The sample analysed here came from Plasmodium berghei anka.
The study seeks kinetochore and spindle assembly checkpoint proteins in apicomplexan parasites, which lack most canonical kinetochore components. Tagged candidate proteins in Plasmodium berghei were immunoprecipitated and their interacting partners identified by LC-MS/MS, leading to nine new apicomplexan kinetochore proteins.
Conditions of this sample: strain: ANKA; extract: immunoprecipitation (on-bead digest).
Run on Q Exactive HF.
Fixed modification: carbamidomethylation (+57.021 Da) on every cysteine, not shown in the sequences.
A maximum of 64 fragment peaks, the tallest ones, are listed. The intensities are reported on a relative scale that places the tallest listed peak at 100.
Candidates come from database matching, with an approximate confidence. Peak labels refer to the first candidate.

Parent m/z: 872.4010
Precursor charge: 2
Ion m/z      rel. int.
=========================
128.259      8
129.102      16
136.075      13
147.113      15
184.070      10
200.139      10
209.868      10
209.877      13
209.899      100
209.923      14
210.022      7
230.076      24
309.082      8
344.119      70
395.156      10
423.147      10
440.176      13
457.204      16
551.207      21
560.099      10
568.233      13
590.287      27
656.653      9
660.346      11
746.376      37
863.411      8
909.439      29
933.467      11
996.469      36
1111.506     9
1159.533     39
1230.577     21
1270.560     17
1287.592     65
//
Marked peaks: b3 344.119 | y12 1287.592 | y10 1159.533 | y7 746.376 | y9 996.469 | y8 909.439 | y5 590.287 | b2 230.076 | y11 1230.577 | y12-NH3 1270.560 | y1-H2O 129.102 | b4 457.204 | y1 147.113 | b4-NH3 440.176 | b6-NH3 568.233 | immonium Y 136.075
Match: NN(+0.98)NLGAYSYGVNNNTK
Confidence: probable
Alternatives: N(+0.98)NNLGAYSYGVNNNTK - outside chance
Too few site-determining ions to place the modification firmly.
Elemental formula: C73H110N22O28; Error: +0.8 ppm; Cleavages seen: 10 of 15; Observed mass: 1742.787 Da; Stretches of unproven order: N1-N2, G10-V11, N12-T15